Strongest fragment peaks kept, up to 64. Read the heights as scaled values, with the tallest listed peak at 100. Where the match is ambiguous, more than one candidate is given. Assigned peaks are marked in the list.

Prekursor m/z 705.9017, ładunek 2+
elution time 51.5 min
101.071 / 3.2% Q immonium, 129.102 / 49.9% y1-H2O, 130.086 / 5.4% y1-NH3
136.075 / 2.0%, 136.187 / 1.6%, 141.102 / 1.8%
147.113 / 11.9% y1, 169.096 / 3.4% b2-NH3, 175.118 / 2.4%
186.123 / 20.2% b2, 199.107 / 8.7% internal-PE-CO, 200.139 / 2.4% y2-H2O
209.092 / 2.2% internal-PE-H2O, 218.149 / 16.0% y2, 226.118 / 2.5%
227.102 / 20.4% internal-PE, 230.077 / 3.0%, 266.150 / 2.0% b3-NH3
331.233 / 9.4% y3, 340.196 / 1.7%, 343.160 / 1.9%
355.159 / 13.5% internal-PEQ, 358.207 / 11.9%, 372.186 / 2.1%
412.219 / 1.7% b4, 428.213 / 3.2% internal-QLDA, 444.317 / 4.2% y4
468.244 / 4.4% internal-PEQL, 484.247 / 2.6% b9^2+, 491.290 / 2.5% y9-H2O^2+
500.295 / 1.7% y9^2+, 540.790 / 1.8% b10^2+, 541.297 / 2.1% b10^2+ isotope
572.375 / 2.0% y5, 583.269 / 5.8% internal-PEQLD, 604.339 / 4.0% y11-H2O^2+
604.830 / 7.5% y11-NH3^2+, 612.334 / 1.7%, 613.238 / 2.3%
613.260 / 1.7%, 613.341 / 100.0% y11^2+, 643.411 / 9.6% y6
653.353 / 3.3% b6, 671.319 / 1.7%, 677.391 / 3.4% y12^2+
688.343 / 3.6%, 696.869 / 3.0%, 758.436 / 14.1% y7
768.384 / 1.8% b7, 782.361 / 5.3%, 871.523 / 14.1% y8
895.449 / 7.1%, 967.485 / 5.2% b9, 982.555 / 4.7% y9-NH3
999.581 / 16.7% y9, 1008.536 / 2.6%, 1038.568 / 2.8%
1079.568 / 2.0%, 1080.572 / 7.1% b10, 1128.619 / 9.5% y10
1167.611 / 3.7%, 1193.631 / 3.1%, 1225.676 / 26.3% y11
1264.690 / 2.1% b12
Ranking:
- GKPEQLDAQILAK: near certain
Mods: none; Molecular formula: C62H107N17O20; Share of listed intensity explained: 86%; Cleavages seen: 12 of 12; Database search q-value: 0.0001; Precursor neutral mass: 1409.789 Da

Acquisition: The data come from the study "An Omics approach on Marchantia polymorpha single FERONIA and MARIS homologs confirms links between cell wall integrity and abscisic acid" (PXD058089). The material is from Marchantia polymorpha. Recorded for this sample: run type: fraction series; material: thallus with rhizoids; pooled conditions: Tak-1, Tak-2, Mpfer-1, Mpmri-1; extract: strong cation exchange fractionation; fraction: SCX fraction 7. Proteins were cut into peptides with trypsin. MS/MS on Q Exactive Plus, fragmentation by HCD.